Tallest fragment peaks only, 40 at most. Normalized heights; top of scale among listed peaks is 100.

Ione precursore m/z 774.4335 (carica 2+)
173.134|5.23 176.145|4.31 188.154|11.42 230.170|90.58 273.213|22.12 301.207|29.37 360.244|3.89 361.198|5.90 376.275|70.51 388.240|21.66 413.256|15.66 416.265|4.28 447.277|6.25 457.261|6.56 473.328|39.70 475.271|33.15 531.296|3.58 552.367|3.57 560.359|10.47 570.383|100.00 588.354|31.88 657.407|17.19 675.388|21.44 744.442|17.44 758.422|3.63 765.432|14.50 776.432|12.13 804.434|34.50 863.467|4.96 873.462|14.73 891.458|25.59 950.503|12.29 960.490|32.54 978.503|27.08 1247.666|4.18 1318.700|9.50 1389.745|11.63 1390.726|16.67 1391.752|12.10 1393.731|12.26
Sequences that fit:
1) [TMT6plex]-ASSLSESSPPK[TMT6plex] 90%
PTMs: a TMT 6/10/11-plex tag on the N-terminus and a TMT 6/10/11-plex tag on K11
Chemical formula: C61[13C]8H116N14[15N]2O23
Calculated mass: 1546.8608 Da
Precursor error: -5.4 ppm
Matched intensity: 84%
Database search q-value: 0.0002
Source protein: LIM domain and actin-binding protein 1 (LIMA1, Q9UHB6)
Organism: Homo sapiens
Fragment matches: 230.170 is whole tag, 273.213 is a1, 301.207 is b1, 360.244 is a2, 376.275 is y1, 388.240 is b2, 447.277 is a3, 457.261 is b3-H2O, 473.328 is y2, 475.271 is b3, 552.367 is y3-H2O, 560.359 is a4, 570.383 is y3, 588.354 is b4, 657.407 is y4, 675.388 is b5, 744.442 is y5, 765.432 is prec-H2O++, 776.432 is a6, 804.434 is b6, 863.467 is a7, 891.458 is b7, 950.503 is a8, 960.490 is b8-H2O, 978.503 is b8, 1247.666 is y10

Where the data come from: Sample from Homo sapiens. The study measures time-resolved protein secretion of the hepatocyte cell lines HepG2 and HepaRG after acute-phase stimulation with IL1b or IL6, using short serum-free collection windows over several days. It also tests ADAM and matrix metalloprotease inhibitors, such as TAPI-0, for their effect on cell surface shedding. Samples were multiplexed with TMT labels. Conditions of this sample: material: secretome (cell culture supernatant). Digestion: trypsin. Instrument of acquisition: Q Exactive.